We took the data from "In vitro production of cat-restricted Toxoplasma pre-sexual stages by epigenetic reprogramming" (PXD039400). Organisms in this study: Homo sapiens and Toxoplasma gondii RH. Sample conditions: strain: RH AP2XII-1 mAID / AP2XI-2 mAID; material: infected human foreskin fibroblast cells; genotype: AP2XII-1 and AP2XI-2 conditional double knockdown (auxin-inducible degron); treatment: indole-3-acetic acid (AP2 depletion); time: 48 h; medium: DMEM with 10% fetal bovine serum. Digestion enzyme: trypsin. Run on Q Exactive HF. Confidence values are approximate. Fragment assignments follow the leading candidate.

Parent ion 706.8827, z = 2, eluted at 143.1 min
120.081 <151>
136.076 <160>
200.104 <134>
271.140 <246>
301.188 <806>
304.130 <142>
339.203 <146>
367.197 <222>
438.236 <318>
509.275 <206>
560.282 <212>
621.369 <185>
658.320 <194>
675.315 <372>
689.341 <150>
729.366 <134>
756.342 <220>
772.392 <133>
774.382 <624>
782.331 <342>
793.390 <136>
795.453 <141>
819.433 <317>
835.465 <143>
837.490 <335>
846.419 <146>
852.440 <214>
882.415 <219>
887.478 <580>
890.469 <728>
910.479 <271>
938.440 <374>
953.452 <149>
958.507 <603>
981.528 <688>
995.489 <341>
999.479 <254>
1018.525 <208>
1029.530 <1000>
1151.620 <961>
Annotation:
301.19	y3 +PGK
560.28	y5 +C(+57.02)V
675.32	y6 +D
774.38	y7 +V
958.51	y9 +AL
200.10	b2 +QA
271.14	b3 +A
367.20	b4-NH3
438.24	b5-NH3
509.28	b6-NH3
621.37	b7-H2O
835.47	b9-H2O
Putative IDs: {"QAALAALVDC(+57.02)VPGK": 0.99}
Calculated monoisotopic mass: 1411.7493 Da | Precursor mass error: +1.1 ppm | Organism: Toxoplasma gondii | Neutral mass: 1411.751 Da | Residues whose order the peaks leave open: Q1-A2, L4-A5, A6-L7, C10-V11, P12-K14